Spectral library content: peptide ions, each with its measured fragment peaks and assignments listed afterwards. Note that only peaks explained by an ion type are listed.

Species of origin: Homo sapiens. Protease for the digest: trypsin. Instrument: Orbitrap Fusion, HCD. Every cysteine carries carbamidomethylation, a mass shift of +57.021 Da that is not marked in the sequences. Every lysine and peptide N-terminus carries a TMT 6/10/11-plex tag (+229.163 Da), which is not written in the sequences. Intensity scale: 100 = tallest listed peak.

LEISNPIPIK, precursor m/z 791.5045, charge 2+
230.17: 100 (cleaved tag)
315.26: 8 (a1)
343.25: 13 (b1)
376.28: 52 (y1)
444.30: 4 (a2)
472.30: 17 (b2)
489.36: 6 (y2)
585.39: 6 (b3)
586.41: 36 (y3)
672.42: 7 (b4)
786.46: 18 (b5)
796.56: 6 (y5)
883.50: 8 (b6)
979.55: 4 (b7-NH3)
996.60: 8 (b7)
Reliability: 99%

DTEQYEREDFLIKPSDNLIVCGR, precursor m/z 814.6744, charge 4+
120.08: 14 (F immonium)
136.08: 23 (Y immonium)
175.12: 10 (y1)
230.17: 100 (cleaved tag)
575.29: 9 (b3)
576.28: 7 (b7^2)
698.31: 21 (b9^2)
709.38: 7 (b13^3)
744.41: 9 (y11^2)
809.08: 11 (b16^3)
828.41: 8 (b11^2)
847.10: 9 (b17^3)
847.42: 17 (b17^3 iso1)
931.03: 7 (y14^2)
995.45: 8 (b6)
1033.52: 15 (y9)
1130.56: 22 (y10)
1469.79: 22 (y11-H2O)
1470.80: 50 (y11-NH3)
Reliability: 99%

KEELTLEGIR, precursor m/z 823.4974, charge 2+
158.09: 15 (y1-NH3)
175.12: 84 (y1)
230.17: 100 (cleaved tag)
271.18: 7 (y2-NH3)
328.20: 11 (y3-NH3)
345.22: 73 (y3)
521.32: 8 (b5-H2O^2)
530.32: 29 (b5^2)
559.43: 10 (a1)
586.87: 23 (b6^2)
651.39: 25 (b7^2)
679.90: 48 (b8^2)
688.39: 8 (y6)
716.48: 12 (b2)
736.44: 12 (b9^2)
801.48: 43 (y7)
814.49: 22 (precursor-H2O^2)
814.99: 32 (precursor-NH3^2)
817.51: 8 (a3)
845.52: 17 (b3)
930.52: 21 (y8)
958.61: 11 (b4)
1172.73: 10 (b6)
1301.77: 28 (b7)
1358.78: 18 (b8)
Reliability: 99%

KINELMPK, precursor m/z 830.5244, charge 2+
230.17: 100 (cleaved tag)
376.27: 22 (y1)
472.30: 12 (b4^2)
473.33: 76 (y2)
528.85: 10 (b5^2)
559.43: 7 (a1)
587.43: 24 (b1)
594.36: 8 (b6^2)
604.37: 12 (y3)
700.51: 9 (b2)
717.46: 5 (y4)
814.56: 8 (b3)
822.02: 6 (precursor-NH3^2)
915.60: 8 (a4)
943.60: 28 (b4)
960.54: 6 (y6)
1056.68: 36 (b5)
1073.63: 7 (y7)
1187.72: 34 (b6)
Reliability: 99%

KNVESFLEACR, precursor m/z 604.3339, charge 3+
120.08: 29 (F immonium)
133.04: 10 (C(cam) immonium)
158.09: 12 (y1-NH3)
175.12: 39 (y1)
230.17: 100 (cleaved tag)
318.12: 19 (y2-NH3)
351.24: 26 (b2^2)
406.18: 28 (y3)
465.29: 26 (b4^2)
499.81: 11 (b5-H2O^2)
508.81: 37 (b5^2)
535.23: 12 (y4)
582.35: 28 (b6^2)
598.66: 9 (precursor-NH3^3)
638.88: 13 (b7^2)
639.38: 14 (b7^2 iso1)
648.32: 11 (y5)
703.40: 21 (b8^2)
882.41: 22 (y7)
1011.46: 13 (y8)
1224.57: 9 (y10)
Reliability: 99%

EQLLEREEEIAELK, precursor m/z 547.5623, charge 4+
173.09: 7 (int. AE-CO)
201.09: 8 (int. AE)
230.17: 19 (cleaved tag)
245.18: 3 (y2^2)
359.21: 4 (b1)
376.27: 84 (y1)
487.27: 6 (b2)
489.36: 47 (y2)
499.79: 3 (b6^2)
555.80: 3 (b7-NH3^2)
564.31: 5 (b7^2)
618.40: 19 (y3)
628.84: 24 (b8^2)
689.44: 8 (y4)
693.36: 100 (b9^2)
713.44: 4 (b4)
749.90: 22 (b10^2)
785.42: 15 (b11^2)
842.48: 4 (b5)
849.94: 9 (b12^2)
Reliability: 99%